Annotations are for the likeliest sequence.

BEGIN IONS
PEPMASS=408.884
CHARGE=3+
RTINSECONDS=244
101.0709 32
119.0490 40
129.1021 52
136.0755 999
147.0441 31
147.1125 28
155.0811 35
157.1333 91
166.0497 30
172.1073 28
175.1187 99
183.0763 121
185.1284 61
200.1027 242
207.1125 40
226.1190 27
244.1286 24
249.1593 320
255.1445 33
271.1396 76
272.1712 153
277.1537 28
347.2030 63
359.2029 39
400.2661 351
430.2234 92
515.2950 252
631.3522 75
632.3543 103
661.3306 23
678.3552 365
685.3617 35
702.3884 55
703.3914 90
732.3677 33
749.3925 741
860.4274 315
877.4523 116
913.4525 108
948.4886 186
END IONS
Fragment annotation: Q immonium at 101.0709, Y immonium at 136.0755, IA-CO internal at 157.1333, AQ-CO internal at 172.1073, y1 at 175.1187, IA internal at 185.1284, AQ internal at 200.1027, DK internal at 244.1286, a2 at 249.1593, y2-NH3 at 255.1445, AQA internal at 271.1396, y2 at 272.1712, b2 at 277.1537, y3 at 400.2661, y7-H2O^2 at 430.2234, y4 at 515.2950, y5-NH3 at 661.3306, y5 at 678.3552, y6-NH3 at 732.3677, y6 at 749.3925, y7-NH3 at 860.4274, y7 at 877.4523, y8 at 948.4886
Peptide: YIAQAYDKPR (very strong, 99%)
Formula: C56H85N15O16; Calculated mass: 1223.6299 Da; Cleavages seen: 8 of 9; Residues the ladder does not order: Y1-I2

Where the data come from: Proteins were proteolysed with trypsin. Which instrument? Orbitrap Fusion Lumos.